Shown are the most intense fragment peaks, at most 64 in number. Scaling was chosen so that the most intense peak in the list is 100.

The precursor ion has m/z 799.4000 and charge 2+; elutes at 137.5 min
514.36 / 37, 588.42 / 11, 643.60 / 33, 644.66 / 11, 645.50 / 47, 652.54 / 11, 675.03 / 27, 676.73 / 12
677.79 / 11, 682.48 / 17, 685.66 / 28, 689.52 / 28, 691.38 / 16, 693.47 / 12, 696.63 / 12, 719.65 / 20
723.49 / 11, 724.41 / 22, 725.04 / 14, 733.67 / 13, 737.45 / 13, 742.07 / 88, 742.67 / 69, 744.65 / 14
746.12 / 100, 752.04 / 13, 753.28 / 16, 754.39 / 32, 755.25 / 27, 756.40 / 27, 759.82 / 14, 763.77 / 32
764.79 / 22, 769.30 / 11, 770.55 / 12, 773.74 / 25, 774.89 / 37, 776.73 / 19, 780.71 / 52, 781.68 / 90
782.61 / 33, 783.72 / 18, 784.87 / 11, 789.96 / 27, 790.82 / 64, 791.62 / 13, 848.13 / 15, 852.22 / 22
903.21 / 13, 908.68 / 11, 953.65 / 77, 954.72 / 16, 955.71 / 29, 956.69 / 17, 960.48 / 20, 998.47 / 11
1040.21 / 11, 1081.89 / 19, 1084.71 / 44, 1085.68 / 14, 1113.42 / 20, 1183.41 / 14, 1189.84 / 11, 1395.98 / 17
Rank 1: VSQMAQYFEPLTLA
Confidence in the match: 65%
Precursor neutral mass: 1596.785 Da
Marked peaks: y5 (514.36), y6 (643.60), y8 (953.65), y9 (1081.89), b6 (645.50), b8 (955.71), b9 (1084.71), b12 (1395.98), parent-H2O^2 (790.82), y6 13C (644.66), y8 13C (954.72), b8 13C (956.69), b9 13C (1085.68)

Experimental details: The material is from Homo sapiens. The study compares the proteome of ruptured (ulcerated) regions of human carotid atherosclerotic plaques with stable plaque tissue from the same specimens, using the PROTOMAP approach. Experimental condition: material: carotid atherosclerotic plaque tissue; clinical group: carotid atherosclerosis; method: SDS-PAGE in-gel tryptic digest, label-free LC-MS/MS; fraction: gel band 2. Protein digestion was performed with trypsin. Frag. method: CID. Fragments were measured at unit resolution, so match them within 0.5 m/z.